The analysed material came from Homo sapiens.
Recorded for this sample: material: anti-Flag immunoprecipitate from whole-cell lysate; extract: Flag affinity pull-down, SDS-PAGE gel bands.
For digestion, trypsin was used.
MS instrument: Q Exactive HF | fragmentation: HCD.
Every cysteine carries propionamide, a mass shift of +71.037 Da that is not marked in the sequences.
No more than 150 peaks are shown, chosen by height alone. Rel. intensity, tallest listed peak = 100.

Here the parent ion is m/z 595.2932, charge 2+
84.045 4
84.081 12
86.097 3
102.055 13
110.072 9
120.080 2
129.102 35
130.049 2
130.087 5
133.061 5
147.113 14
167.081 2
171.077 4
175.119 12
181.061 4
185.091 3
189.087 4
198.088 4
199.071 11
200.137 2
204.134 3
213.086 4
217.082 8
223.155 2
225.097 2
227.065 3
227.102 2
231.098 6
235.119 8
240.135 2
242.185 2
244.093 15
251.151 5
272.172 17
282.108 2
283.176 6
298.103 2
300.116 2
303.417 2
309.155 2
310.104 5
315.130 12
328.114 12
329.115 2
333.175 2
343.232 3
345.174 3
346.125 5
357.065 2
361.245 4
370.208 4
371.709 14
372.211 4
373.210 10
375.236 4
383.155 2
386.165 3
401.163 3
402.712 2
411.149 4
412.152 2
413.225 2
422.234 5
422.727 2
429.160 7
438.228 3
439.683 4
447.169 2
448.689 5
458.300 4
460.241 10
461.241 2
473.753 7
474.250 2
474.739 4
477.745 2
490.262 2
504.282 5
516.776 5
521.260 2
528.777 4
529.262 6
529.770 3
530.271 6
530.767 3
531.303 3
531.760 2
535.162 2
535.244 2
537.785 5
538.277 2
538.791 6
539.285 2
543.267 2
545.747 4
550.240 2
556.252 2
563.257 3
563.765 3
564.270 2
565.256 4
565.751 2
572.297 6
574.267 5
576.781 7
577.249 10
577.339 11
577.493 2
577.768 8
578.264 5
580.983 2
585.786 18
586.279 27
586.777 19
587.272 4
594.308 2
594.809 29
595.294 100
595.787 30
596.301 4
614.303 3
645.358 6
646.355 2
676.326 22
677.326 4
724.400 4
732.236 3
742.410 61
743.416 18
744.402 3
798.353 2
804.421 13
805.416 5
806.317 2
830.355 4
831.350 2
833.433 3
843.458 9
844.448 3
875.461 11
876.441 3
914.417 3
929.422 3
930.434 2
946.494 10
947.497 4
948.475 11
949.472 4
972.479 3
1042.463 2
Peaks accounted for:
| m/z | ion |
|---|---|
| 84.045 | imm. E-H2O |
| 84.081 | imm. K-NH3 |
| 102.055 | imm. E |
| 175.119 | y1 |
| 227.065 | b2-NH3 |
| 244.093 | b2 |
| 298.103 | b3-NH3 |
| 315.130 | b3 |
| 375.236 | y3 |
| 386.165 | b4 |
| 401.163 | int. GDEV |
| 402.712 | y7²⁺ |
| 438.228 | y8²⁺ |
| 473.753 | y9²⁺ |
| 504.282 | y4 |
| 528.777 | y10-H2O²⁺ |
| 529.262 | y10-NH3²⁺ |
| 537.785 | y10²⁺ |
| 586.279 | p-H2O²⁺ |
| 586.777 | p-H2O²⁺ iso1 |
| 595.294 | p²⁺ |
| 676.326 | y6 |
| 677.326 | y6 iso1 |
| 804.421 | y7 |
| 875.461 | y8 |
| 914.417 | b9 |
| 946.494 | y9 |
| 947.497 | y9 iso1 |
Rank 1: DQAAKGDEVTR
Chance of being right: 99%
PTMs: none
Elemental formula: C47H80N16O20
Monoisotopic mass: 1188.5735 Da
Explained intensity: 33%
Bonds covered: 9 of 10
Protein: Polyadenylate-binding protein-interacting protein 1 (PAIP1, Q9H074)
Organism: Homo sapiens
Neutral mass: 1188.572 Da
Stretches of unproven order: G6-D7